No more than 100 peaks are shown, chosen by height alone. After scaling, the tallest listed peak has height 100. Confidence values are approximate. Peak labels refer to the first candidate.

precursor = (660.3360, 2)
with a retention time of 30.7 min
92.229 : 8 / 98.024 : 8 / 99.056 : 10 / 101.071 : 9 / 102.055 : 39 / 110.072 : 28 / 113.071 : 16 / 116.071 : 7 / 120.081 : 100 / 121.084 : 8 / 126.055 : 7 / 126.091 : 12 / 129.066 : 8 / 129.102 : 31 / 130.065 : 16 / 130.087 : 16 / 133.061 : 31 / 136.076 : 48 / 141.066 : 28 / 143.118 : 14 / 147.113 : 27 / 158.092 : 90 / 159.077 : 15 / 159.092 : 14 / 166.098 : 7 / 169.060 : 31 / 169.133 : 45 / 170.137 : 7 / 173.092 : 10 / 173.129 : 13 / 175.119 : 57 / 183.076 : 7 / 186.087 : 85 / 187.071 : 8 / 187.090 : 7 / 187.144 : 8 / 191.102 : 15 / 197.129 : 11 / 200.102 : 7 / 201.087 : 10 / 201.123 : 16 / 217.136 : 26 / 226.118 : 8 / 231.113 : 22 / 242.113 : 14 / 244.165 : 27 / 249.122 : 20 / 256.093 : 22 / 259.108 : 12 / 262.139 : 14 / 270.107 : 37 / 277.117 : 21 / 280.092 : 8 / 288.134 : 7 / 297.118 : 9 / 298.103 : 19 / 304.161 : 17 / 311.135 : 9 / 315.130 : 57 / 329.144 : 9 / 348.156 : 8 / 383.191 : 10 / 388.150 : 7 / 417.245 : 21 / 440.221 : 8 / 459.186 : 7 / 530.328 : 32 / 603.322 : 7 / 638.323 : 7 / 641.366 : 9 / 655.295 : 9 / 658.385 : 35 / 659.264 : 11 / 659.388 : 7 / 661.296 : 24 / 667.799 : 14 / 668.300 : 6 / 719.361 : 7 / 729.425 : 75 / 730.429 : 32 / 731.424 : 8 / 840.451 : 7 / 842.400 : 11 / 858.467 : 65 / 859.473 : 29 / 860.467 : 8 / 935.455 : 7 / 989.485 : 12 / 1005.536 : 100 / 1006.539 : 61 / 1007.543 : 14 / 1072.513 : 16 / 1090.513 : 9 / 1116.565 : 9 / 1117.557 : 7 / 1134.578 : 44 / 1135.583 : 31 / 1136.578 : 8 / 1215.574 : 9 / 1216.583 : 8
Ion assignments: 175.12 (y1 +R), 304.16 (y2 +E), 417.25 (y3 +L), 530.33 (y4 +L), 658.39 (y5 +Q), 729.43 (y6 +A), 858.47 (y7 +E), 1005.54 (y8 +F), 1134.58 (y9 +E), 186.09 (b2 +NA), 315.13 (b3 +E), 641.37 (y5-NH3), 840.45 (y7-H2O), 1116.57 (y9-H2O), 169.06 (b2-NH3), 297.12 (b3-H2O), 298.10 (b3-NH3), 158.09 (a2), 173.09 (int. AE-CO), 183.08 (int. AE-H2O), 200.10 (int. AQ), 201.09 (int. AE), 249.12 (int. EF-CO), 259.11 (int. EF-H2O), 277.12 (int. EF), 311.14 (int. EAQ-H2O), 329.14 (int. EAQ), 348.16 (int. AEF), 101.07 (imm(Q)), 102.06 (imm(E)), 120.08 (imm(F)), 121.08 (imm(F) M+1), 187.09 (b2 M+1), 659.39 (y5 M+1), 730.43 (y6 M+1), 859.47 (y7 M+1), 1006.54 (y8 M+1), 1007.54 (y8 M+2), 1135.58 (y9 M+1), 1136.58 (y9 M+2)
Top candidate: NAEFEAQLLER - 99%
Calculated mass: 1318.6517 Da
Matched intensity: 59%
Cleavages seen: 9 of 10
Observed mass: 1318.657 Da
Order taken from the database: N1-A2

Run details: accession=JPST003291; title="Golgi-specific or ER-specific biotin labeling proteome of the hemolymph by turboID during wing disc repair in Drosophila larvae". Organism(s): Drosophila melanogaster. Conditions of this sample: material: larval hemolymph; genotype: fat body Mgat2-V5-TurboID (Golgi-targeted); treatment: wing disc ablation. The peptides come from proteins digested with trypsin. Instrument = Q Exactive; fragmentation = HCD.